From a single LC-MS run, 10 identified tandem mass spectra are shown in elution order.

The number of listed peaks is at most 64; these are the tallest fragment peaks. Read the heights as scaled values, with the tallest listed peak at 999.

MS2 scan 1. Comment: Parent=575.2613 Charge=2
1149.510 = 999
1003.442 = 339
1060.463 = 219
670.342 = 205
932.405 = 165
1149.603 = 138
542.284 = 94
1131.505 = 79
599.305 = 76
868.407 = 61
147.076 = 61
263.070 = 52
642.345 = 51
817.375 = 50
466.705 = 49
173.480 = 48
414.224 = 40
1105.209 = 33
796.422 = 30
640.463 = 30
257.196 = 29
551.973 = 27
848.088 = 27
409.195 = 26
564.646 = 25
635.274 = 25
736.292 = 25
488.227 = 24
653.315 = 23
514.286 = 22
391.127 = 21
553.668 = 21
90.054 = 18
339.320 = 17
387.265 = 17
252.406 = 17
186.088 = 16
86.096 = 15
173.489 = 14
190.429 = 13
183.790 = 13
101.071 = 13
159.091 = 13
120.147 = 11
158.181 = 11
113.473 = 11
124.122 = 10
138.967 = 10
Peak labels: 90.054: y(1); 101.071: Imm-Q; 147.076: y(2); 159.091: Imm-W; 186.088: int QG; 263.070: int M(+15.99)D; 391.127: int GAM(+15.99)D; 409.195: b(7)^2; 414.224: b(3); 466.705: b(8)^2; 514.286: a(4); 542.284: b(4); 599.305: b(5); 642.345: a(6); 653.315: b(6)-NH3; 670.342: b(6); 736.292: y(8); 817.375: b(7); 868.407: b(8)-CH4SO; 932.405: b(8); 1003.442: b(9); 1060.463: b(10); 1149.510: precursor
Putative peptide: RAWQGAM(+15.99)DAGA
Certainty: 99%
PTMs: oxidation on M7; Formula: C47H72N16O16S; Protein match: Scaffold attachment factor B2 (SAFB2, Q14151)

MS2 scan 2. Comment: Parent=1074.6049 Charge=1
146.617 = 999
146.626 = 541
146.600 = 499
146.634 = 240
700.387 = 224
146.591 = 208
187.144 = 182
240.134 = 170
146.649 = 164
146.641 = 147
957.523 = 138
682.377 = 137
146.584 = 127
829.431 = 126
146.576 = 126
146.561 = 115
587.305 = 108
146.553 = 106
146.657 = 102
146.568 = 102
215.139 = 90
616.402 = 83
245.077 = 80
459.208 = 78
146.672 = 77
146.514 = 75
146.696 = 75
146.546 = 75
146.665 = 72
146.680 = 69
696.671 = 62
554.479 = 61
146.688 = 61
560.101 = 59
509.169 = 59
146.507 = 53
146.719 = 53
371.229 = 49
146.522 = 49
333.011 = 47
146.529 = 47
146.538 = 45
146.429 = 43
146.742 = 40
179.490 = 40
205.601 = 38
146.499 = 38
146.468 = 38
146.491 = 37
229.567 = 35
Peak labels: 187.144: a(2); 215.139: b(2); 459.208: b(4); 587.305: b(5); 616.402: y(5); 682.377: b(6)-H2O; 700.387: b(6); 829.431: b(7); 957.523: b(8)
Putative peptide: TLDEKIEKV
Certainty: 99%
PTMs: none; Formula: C47H83N11O17; Protein match: Probable ATP-dependent RNA helicase DDX27 (DDX27, Q96GQ7)

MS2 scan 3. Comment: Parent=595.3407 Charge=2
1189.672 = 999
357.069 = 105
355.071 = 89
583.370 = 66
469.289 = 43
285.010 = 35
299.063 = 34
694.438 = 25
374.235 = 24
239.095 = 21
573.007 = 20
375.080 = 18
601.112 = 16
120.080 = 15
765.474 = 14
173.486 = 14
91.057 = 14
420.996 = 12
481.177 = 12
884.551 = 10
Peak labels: 120.080: Imm-F; 374.235: b(7)-H2O^2; 469.289: b(4); 694.438: b(6); 765.474: b(7); 1189.672: precursor
Putative peptide: RVVNPKAFSTA
Certainty: 90%
PTMs: none; Formula: C53H88N16O15; Protein match: Cobalamin trafficking protein CblD (MMADHC, Q9H3L0)

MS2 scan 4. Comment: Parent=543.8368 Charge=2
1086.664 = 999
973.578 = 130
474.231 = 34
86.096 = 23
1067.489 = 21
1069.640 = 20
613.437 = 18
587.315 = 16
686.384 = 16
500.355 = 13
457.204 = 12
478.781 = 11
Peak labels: 86.096: Imm-L/I; 457.204: b(4)-NH3; 474.231: b(4); 500.355: y(4); 587.315: b(5); 613.437: y(5); 686.384: b(6); 1086.664: precursor
Putative peptide: RTTDIVIRI
Certainty: 90%
PTMs: none; Formula: C47H87N15O14; Protein match: (E3-independent) E2 ubiquitin-conjugating enzyme (UBE2O, Q9C0C9)

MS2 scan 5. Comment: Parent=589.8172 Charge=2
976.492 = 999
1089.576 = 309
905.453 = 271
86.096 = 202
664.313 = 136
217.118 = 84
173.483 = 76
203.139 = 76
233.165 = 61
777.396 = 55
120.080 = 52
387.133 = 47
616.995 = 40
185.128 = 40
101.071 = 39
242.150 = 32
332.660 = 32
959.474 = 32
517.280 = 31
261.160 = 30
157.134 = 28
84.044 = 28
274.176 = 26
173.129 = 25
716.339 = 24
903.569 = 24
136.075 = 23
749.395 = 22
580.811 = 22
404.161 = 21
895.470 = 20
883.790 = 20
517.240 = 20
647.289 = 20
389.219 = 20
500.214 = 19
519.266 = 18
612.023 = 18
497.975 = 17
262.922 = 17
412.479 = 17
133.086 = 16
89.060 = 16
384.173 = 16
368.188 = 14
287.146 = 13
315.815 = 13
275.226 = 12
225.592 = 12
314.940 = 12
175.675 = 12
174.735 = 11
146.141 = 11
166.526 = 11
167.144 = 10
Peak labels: 84.044: Imm-Q-NH3; 86.096: Imm-L/I; 101.071: Imm-Q; 120.080: Imm-F; 185.128: y(2)-H2O; 203.139: y(2); 233.165: a(2); 242.150: int IQ; 261.160: b(2); 274.176: y(3); 389.219: b(3); 404.161: int QQM(+15.99); 517.240: int IQQM(+15.99); 517.280: b(4); 580.811: precursor-H2O^2; 647.289: b(5)-NH3; 664.313: b(5); 777.396: b(6); 905.453: b(7); 959.474: b(8)-NH3; 976.492: b(8); 1089.576: b(9)
Putative peptide: FIQQM(+15.99)LQALA
Certainty: 99%
PTMs: oxidation on M5; Formula: C53H87N13O15S; Protein match: Ubiquilin-1 (UBQLN1, Q9UMX0)

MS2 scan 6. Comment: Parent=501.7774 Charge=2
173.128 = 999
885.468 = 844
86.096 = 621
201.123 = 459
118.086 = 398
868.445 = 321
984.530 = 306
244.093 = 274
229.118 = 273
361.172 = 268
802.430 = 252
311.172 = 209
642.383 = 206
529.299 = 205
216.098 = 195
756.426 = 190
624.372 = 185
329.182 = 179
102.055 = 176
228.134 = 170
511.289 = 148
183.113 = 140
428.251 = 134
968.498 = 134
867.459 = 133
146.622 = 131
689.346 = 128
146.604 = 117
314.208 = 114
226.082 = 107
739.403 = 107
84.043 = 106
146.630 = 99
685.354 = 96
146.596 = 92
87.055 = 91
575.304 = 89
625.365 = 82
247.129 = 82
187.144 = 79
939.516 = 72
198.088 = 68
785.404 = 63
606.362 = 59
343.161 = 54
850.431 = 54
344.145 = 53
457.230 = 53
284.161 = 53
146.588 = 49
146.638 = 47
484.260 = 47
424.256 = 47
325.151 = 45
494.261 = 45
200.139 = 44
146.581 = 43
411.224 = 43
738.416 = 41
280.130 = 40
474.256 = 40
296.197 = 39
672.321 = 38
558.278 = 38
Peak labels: 84.043: Imm-E-H2O; 86.096: Imm-L/I; 87.055: Imm-N; 102.055: Imm-E; 118.086: y(1); 173.128: a(2); 183.113: b(2)-H2O; 198.088: int NT-H2O; 200.139: int LN-CO; 201.123: b(2); 216.098: int NT; 226.082: int NE-H2O; 228.134: int LN; 229.118: y(2)-H2O; 244.093: int NE; 247.129: y(2); 296.197: b(3)-H2O; 311.172: int LNT-H2O; 314.208: b(3); 329.182: int LNT; 343.161: y(3)-H2O; 344.145: y(3)-NH3; 361.172: y(3); 411.224: b(4)-NH3; 428.251: b(4); 457.230: y(4)-NH3; 474.256: y(4); 511.289: b(5)-H2O; 529.299: b(5); 558.278: y(5)-NH3; 575.304: y(5); 624.372: b(6)-H2O; 642.383: b(6); 672.321: y(6)-NH3; 689.346: y(6); 738.416: b(7)-H2O; 739.403: b(7)-NH3; 756.426: b(7); 785.404: y(7)-NH3; 802.430: y(7); 867.459: b(8)-H2O; 868.445: b(8)-NH3; 885.468: b(8)
Putative peptide: SILNTINEV
Certainty: 99%
PTMs: none; Formula: C43H75N11O16; Protein match: Catenin delta-1 (CTNND1, O60716)

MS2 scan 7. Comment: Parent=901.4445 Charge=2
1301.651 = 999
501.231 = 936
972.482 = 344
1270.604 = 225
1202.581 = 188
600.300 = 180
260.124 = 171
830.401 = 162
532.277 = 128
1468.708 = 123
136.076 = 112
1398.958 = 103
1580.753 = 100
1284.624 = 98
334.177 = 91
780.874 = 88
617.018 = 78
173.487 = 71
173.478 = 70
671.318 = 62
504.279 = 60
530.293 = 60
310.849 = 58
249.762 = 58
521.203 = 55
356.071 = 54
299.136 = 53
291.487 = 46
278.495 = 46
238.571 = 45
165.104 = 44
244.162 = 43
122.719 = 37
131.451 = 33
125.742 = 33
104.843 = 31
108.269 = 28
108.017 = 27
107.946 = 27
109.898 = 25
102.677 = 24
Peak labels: 136.076: Imm-Y; 260.124: y(3); 299.136: y(4)-H2O; 334.177: b(3); 501.231: y(6); 504.279: a(5); 532.277: b(5); 600.300: y(7); 671.318: int PSNPFQ; 830.401: b(8); 972.482: y(10); 1202.581: b(11); 1270.604: y(13); 1284.624: b(12)-NH3; 1301.651: b(12); 1468.708: y(15)
Putative peptide: GLYPTPSNPFQVPSGPSG
Certainty: 90%
PTMs: none; Formula: C82H120N20O26; Protein match: MAPK-interacting and spindle-stabilizing protein-like (MAPK1IP1L, Q8NDC0)

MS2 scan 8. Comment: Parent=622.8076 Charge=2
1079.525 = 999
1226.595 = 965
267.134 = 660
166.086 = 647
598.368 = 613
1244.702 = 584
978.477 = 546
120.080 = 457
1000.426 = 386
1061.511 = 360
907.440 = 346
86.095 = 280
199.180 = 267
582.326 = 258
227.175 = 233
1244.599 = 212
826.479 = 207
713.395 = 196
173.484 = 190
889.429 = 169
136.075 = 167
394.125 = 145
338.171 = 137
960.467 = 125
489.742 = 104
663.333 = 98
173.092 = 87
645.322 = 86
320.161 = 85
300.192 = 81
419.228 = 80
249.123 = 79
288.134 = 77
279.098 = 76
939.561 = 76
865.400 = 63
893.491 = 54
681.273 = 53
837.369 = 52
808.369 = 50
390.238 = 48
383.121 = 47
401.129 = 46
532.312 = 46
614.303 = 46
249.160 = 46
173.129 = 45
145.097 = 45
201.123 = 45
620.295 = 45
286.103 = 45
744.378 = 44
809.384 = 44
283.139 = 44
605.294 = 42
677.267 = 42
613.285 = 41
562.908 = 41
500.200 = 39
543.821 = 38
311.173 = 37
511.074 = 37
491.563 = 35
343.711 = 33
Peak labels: 86.095: Imm-L/I; 120.080: Imm-F; 136.075: Imm-Y; 145.097: int AT-CO; 166.086: y(1); 173.092: int AT; 173.129: int TV-CO; 199.180: a(2); 201.123: int TV; 227.175: b(2); 249.123: y(2)-H2O; 267.134: y(2); 279.098: int YD; 320.161: y(3)-H2O; 338.171: y(3); 390.238: b(3); 394.125: int YDD; 419.228: y(4)-H2O; 620.295: b(5); 808.369: b(7); 837.369: y(8)-H2O; 889.429: b(8)-H2O; 907.440: b(8); 960.467: b(9)-H2O; 978.477: b(9); 1000.426: y(9)-H2O; 1061.511: b(10)-H2O; 1079.525: b(10); 1244.599: precursor
Putative peptide: LLYDDSTVATF
Certainty: 99%
PTMs: none; Formula: C57H85N11O20; Protein match: AT-rich interactive domain-containing protein 1B (ARID1B, Q8NFD5)

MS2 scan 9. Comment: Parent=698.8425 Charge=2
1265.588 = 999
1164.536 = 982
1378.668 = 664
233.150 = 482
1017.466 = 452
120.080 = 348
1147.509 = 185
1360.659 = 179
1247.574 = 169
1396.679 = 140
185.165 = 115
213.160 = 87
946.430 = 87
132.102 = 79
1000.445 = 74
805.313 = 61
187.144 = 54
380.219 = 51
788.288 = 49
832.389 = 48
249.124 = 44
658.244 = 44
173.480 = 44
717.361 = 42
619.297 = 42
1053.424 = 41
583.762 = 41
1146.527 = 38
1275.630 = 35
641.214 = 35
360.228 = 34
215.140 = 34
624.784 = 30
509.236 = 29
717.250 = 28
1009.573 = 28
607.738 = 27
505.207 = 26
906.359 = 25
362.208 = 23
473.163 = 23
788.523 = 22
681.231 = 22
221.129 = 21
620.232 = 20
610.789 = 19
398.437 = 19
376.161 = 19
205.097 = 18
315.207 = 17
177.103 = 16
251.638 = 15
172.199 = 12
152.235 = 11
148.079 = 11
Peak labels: 120.080: Imm-F; 132.102: y(1); 177.103: int FG-CO; 185.165: a(2); 205.097: int FG; 213.160: b(2); 215.140: y(2)-H2O; 221.129: int FT-CO; 233.150: y(2); 249.124: int FT; 360.228: b(3); 362.208: y(3)-H2O; 376.161: int FGGN; 380.219: y(3); 473.163: int NEDN; 717.361: b(7); 832.389: b(8); 946.430: b(9); 1000.445: b(10)-NH3; 1017.466: b(10); 1146.527: b(11)-H2O; 1147.509: b(11)-NH3; 1164.536: b(11); 1247.574: b(12)-H2O; 1265.588: b(12); 1396.679: precursor
Putative peptide: VLFGGNEDNAFTL
Certainty: 99%
PTMs: none; Formula: C63H93N15O21; Protein match: Protocadherin Fat 4 (FAT4, Q6V0I7)

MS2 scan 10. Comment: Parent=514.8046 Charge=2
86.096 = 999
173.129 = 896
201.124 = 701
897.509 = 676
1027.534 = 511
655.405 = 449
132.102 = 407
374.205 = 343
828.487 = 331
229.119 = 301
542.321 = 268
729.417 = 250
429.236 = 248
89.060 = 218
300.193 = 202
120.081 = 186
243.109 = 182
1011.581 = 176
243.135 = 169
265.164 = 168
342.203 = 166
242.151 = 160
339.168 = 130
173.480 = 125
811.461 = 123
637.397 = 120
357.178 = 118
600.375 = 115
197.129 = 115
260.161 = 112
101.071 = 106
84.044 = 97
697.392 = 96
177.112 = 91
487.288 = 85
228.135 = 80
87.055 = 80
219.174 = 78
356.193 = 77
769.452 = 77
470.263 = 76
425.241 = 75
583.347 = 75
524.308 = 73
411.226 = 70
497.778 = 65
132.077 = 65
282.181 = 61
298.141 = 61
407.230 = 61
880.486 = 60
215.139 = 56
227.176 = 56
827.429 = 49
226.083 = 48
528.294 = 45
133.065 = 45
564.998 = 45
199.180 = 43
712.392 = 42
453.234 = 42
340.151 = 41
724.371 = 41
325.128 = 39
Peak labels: 84.044: Imm-E-H2O; 86.096: Imm-L/I; 87.055: Imm-N; 101.071: Imm-Q; 132.102: y(1); 173.129: a(2); 199.180: int LL-CO; 201.124: b(2); 227.176: int LL; 228.135: int LN; 229.119: int VE; 242.151: y(2)-H2O; 243.109: int NQ; 243.135: y(2)-NH3; 260.161: y(2); 282.181: b(3)-H2O; 300.193: b(3); 342.203: int LVE; 356.193: y(3)-H2O; 357.178: y(3)-NH3; 374.205: y(3); 411.226: b(4)-H2O; 429.236: b(4); 470.263: y(4)-NH3; 487.288: y(4); 524.308: b(5)-H2O; 542.321: b(5); 583.347: y(5)-NH3; 600.375: y(5); 637.397: b(6)-H2O; 655.405: b(6); 712.392: y(6)-NH3; 729.417: y(6); 769.452: b(7); 811.461: y(7)-NH3; 828.487: y(7); 880.486: b(8)-NH3; 897.509: b(8)
Putative peptide: SLVELLNQI
Certainty: 99%
PTMs: none; Formula: C46H81N11O15; Protein match: Clustered mitochondria protein homolog (CLUH, O75153)

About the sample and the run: The sample under study is from Homo sapiens. Sample details: run type: fraction series; strain: SK-N-MC expressing HLA-A*02:01; material: cells; health: Ewing sarcoma; treatment: untreated; extract: HLA class I peptides (bb7.2 immunoprecipitation); fraction: 4. The peptides went into the measurement without being digested by a protease. Measurements were performed with Orbitrap Fusion as the instrument.